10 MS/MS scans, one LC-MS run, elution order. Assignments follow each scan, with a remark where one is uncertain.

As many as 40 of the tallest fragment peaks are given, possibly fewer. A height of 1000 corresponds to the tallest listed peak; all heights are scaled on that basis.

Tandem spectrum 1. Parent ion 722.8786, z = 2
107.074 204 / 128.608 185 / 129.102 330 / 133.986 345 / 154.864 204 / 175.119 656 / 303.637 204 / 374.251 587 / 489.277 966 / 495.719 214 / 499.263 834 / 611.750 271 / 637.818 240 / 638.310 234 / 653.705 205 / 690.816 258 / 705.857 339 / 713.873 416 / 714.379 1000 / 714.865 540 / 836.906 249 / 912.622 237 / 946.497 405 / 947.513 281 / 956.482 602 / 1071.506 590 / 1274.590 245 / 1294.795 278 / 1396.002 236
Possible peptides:
#1 RQVDQLTN[Deamidated]DKAR: 0.75
Observed mass: 1443.743 Da
Assigned peaks: 489.277 -> y4 | 499.263 -> b4 | 175.119 -> y1 | 956.482 -> b8 | 1071.506 -> b9 | 374.251 -> y3 | 713.873 -> p-H2O^2+ | 946.497 -> y8

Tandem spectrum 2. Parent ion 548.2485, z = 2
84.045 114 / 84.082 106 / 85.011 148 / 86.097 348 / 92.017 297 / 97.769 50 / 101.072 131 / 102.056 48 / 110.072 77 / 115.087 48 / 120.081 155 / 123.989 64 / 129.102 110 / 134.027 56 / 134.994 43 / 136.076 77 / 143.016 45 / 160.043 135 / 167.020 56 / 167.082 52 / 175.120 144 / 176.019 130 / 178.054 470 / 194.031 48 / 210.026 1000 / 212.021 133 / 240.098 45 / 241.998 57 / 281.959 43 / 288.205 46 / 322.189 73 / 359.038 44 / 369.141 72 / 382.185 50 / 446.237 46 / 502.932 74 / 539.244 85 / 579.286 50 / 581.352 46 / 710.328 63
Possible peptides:
#1 QEQMQEFR: 0.80
Observed mass: 1094.482 Da
Assigned peaks: 120.081 -> imm. F | 175.120 -> y1 | 101.072 -> a1 | 84.045 -> imm. E-H2O | 539.244 -> p-H2O^2+ | 322.189 -> y2 | 369.141 -> b3-NH3 | 710.328 -> y5 | 579.286 -> y4 | 102.056 -> imm. E | 240.098 -> b2-H2O

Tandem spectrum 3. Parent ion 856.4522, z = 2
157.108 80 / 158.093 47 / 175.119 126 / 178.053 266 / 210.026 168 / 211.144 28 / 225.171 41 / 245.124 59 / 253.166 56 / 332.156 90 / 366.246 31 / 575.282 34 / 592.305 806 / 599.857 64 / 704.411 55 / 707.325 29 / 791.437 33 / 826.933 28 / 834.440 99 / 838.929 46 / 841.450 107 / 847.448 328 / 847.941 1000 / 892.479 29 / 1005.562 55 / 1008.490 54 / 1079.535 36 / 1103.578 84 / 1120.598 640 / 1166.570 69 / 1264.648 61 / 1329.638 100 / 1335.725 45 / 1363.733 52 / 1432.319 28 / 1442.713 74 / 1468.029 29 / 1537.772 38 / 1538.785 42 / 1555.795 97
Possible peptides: unassigned
Observed mass: 1710.890 Da

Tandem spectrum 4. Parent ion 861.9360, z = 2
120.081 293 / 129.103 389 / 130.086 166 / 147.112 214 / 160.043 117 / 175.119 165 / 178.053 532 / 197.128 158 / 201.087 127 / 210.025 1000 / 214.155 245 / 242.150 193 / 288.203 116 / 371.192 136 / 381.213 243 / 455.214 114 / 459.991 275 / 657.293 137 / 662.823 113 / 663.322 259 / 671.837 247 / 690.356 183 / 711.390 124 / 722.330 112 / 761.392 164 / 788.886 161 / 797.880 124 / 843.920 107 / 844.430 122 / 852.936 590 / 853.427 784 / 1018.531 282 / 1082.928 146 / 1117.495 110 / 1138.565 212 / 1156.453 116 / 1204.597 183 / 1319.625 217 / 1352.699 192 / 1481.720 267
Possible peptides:
#1 QLETIDQLHLEYAK with a sodium ion in place of a proton (+21.982 Da) (unlocalised): 0.40
Observed mass: 1721.857 Da
Assigned peaks: 853.427 -> p-NH3^2+ | 852.936 -> p-H2O^2+ | 129.103 -> y1-H2O | 1481.720 -> y12 | 663.322 -> b11-NH3^2+ | 671.837 -> b11^2+ | 214.155 -> a2 | 381.213 -> y3 | 147.112 -> y1 | 1138.565 -> y9 | 242.150 -> b2 | 1352.699 -> y11 | 130.086 -> y1-NH3 | 788.886 -> b13^2+ | 371.192 -> b3 | 455.214 -> b4-NH3 | 662.823 -> b11-H2O^2+ | 722.330 -> b6

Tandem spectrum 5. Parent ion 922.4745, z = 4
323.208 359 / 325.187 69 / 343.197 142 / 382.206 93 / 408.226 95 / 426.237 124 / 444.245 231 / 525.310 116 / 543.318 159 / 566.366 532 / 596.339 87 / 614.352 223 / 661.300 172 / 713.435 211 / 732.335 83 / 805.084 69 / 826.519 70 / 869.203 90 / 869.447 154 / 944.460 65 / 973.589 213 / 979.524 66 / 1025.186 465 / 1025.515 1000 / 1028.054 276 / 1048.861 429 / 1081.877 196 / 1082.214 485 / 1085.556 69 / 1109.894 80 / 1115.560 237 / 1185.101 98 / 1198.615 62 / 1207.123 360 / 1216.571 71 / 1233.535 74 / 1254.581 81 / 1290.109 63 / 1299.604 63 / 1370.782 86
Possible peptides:
#1 VDKTVAPSTC[Carbamidomethyl]SKPTC[Carbamidomethyl]PPPELLGGPSVFIFPPKPK, carrying a potassium ion in place of a proton (+37.956 Da) at an undetermined site: 0.40
Observed mass: 3685.869 Da
Assigned peaks: 1025.515 -> y28^3+ 13C | 566.366 -> y5 | 1082.214 -> y30^3+ 13C | 1025.186 -> y28^3+ | 1048.861 -> y29^3+ | 1207.123 -> y22^2+ | 323.208 -> internal-PPK | 1028.054 -> y19^2+ | 1115.560 -> y31^3+ | 444.245 -> b4 | 614.352 -> b6 | 973.589 -> y8 | 713.435 -> y6 | 1081.877 -> y30^3+ | 661.300 -> internal-PSTC[Carbamidomethyl]SK | 543.318 -> b5 | 343.197 -> b3 | 426.237 -> b4-H2O | 408.226 -> internal-FIF | 596.339 -> b6-H2O | 1370.782 -> y13 | 826.519 -> y7 | 325.187 -> b3-H2O | 805.084 -> y22^3+ | 979.524 -> y18^2+ | 1299.604 -> b25-NH3^2+ | 1198.615 -> y22-NH3^2+

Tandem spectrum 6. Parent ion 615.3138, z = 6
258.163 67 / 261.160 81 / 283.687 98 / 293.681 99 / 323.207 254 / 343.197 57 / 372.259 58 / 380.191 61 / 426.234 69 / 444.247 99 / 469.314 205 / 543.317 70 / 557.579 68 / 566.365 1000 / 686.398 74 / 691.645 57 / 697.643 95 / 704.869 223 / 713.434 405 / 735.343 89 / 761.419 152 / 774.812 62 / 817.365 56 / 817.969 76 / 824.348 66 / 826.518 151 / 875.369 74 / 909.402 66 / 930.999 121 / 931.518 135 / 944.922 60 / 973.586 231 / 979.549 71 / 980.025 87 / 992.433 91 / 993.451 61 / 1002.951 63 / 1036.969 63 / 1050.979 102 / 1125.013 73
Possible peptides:
#1 VDKTVAPSTC[Carbamidomethyl]SKPTC[Carbamidomethyl]PPPELLGGPSVFIFPPKPK with a calcium ion in place of two protons (+37.947 Da) (unlocalised): 0.40
Observed mass: 3685.839 Da
Assigned peaks: 566.365 -> y5 | 713.434 -> y6 | 323.207 -> internal-PPK | 973.586 -> y8 | 469.314 -> y4 | 826.518 -> y7 | 930.999 -> y17^2+ | 444.247 -> b4 | 283.687 -> y5^2+ | 697.643 -> b19^3+ | 735.343 -> b20^3+ | 261.160 -> internal-FI | 543.317 -> b5 | 426.234 -> b4-H2O | 1036.969 -> b19-H2O^2+ | 372.259 -> y3 | 343.197 -> b3

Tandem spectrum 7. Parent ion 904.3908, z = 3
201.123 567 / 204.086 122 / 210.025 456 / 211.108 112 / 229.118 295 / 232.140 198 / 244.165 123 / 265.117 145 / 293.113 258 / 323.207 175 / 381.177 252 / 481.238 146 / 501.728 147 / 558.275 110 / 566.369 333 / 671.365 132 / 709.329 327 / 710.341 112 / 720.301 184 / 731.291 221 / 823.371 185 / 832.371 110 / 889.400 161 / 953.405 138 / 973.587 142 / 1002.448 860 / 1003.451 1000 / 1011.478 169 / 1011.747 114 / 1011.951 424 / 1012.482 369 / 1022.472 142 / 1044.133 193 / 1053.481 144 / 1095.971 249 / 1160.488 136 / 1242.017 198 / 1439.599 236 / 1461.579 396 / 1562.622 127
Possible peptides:
#1 EVYEGEVTELTPC[Carbamidomethyl]ETENPMGGYGK, carrying a sodium ion in place of a proton (+21.982 Da) at an undetermined site: 0.40
Observed mass: 2710.151 Da
Assigned peaks: 201.123 -> a2 | 1461.579 -> y13 | 709.329 -> y7 | 229.118 -> b2 | 1095.971 -> y20^2+ | 731.291 -> y13^2+ | 1242.017 -> y22^2+ | 823.371 -> y8 | 889.400 -> b8-H2O | 481.238 -> y5 | 1053.481 -> y10 | 953.405 -> y17^2+ | 1160.488 -> y21^2+ | 1562.622 -> y14 | 211.108 -> b2-H2O

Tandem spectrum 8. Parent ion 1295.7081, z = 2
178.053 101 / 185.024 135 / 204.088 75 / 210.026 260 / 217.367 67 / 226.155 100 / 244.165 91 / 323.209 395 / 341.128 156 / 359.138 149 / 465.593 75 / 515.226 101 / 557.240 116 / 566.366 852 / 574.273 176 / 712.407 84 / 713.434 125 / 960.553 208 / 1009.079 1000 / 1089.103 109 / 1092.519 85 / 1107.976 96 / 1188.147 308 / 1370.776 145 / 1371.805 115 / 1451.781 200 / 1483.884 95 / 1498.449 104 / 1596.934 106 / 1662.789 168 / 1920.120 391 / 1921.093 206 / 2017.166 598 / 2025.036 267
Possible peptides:
#1 SKPTC[Carbamidomethyl]PPPELLGGPSVFIFPPKPK: 0.90
Modified residues: carbamidomethylation on C5 | Bond coverage: 10 of 23 | Observed mass: 2589.402 Da | Stretches of unproven order: S1-K2, P3-T4, P7-E9, G12-I18, P20-K22, P23-K24
Assigned peaks: 1009.079 -> y19^2+ | 566.366 -> y5 | 2017.166 -> y19 | 323.209 -> internal-PPK | 1920.120 -> y18 | 1188.147 -> y22^2+ | 2025.036 -> b19 | 960.553 -> y18^2+ | 574.273 -> b5 | 341.128 -> internal-PTC[Carbamidomethyl]-H2O | 359.138 -> internal-PTC[Carbamidomethyl] | 1370.776 -> y13 | 713.434 -> y6 | 557.240 -> b5-NH3 | 1089.103 -> y20^2+ | 1596.934 -> y15 | 226.155 -> y2-H2O | 1483.884 -> y14 | 244.165 -> y2

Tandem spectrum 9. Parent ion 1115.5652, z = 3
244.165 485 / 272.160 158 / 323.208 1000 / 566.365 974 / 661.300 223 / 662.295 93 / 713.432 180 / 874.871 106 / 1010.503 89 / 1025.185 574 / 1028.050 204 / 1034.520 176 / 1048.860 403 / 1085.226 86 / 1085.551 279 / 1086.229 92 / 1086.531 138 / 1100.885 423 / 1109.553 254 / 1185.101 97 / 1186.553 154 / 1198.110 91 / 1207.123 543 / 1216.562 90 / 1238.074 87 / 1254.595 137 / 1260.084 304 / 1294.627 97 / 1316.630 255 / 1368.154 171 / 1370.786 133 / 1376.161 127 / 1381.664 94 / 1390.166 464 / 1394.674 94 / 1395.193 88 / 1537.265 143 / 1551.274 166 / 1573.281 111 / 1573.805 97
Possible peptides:
#1 TVAPSTC[Carbamidomethyl]SKPTC[Carbamidomethyl]PPPELLGGPSVFIFPPKPK, carrying a potassium ion in place of a proton (+37.956 Da) at an undetermined site: 0.40
Observed mass: 3343.674 Da
Assigned peaks: 323.208 -> internal-PPK | 566.365 -> y5 | 1025.185 -> y28^3+ | 1207.123 -> y22^2+ | 244.165 -> y2 | 1390.166 -> b26^2+ | 1048.860 -> y29^3+ | 1260.084 -> b24^2+ | 1316.630 -> b25^2+ | 1109.553 -> p-H2O^3+ | 661.300 -> internal-PSTC[Carbamidomethyl]SK | 1028.050 -> y19^2+ | 713.432 -> y6 | 1551.274 -> b29^2+ | 272.160 -> b3 | 1186.553 -> b23^2+ | 1537.265 -> y28^2+ | 1370.786 -> y13 | 874.871 -> b16^2+ | 1198.110 -> y22-H2O^2+

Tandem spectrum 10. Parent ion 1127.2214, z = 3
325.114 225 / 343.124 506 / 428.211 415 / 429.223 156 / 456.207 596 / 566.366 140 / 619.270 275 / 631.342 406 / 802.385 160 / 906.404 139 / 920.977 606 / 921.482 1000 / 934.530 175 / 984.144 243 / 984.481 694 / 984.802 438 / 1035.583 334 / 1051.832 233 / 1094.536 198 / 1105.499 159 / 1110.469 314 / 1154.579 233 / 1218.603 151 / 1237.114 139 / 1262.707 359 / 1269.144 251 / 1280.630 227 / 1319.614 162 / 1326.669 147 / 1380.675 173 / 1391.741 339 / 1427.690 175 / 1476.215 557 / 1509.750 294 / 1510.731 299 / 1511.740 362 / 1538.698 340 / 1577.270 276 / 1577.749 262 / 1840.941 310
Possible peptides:
#1 ILSDPSDDTKGFFDPN[Deamidated]THENLTYLQLLER: 0.80
Observed mass: 3378.642 Da
Assigned peaks: 921.482 -> y15^2+ | 1476.215 -> y25^2+ | 1262.707 -> y10 | 1538.698 -> b14 | 1391.741 -> y11 | 1035.583 -> y8 | 1269.144 -> y21^2+ | 1154.579 -> y19^2+ | 1051.832 -> y27^3+ | 1427.690 -> y24^2+ | 934.530 -> y7 | 1218.603 -> y20^2+ | 1326.669 -> y22^2+

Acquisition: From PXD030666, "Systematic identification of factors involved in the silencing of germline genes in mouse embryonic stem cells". The analysed material came from Mus musculus. The study seeks factors that silence germline genes in mouse embryonic stem cells, using a genome-wide CRISPR knockout screen with a Dazl-GFP reporter. For proteomics, endogenous USP7 was immunoprecipitated from wild-type and Usp7-knockout embryonic stem cells in three independent experiments. The knockout cells serve as the negative control for identifying USP7 interactors. Experimental condition: material: embryonic stem cells; genotype: Usp7 knockout; treatment: anti-USP7 immunoprecipitation; extract: USP7 immunoprecipitate. The protease here was trypsin. The peptides were measured on Q Exactive Plus.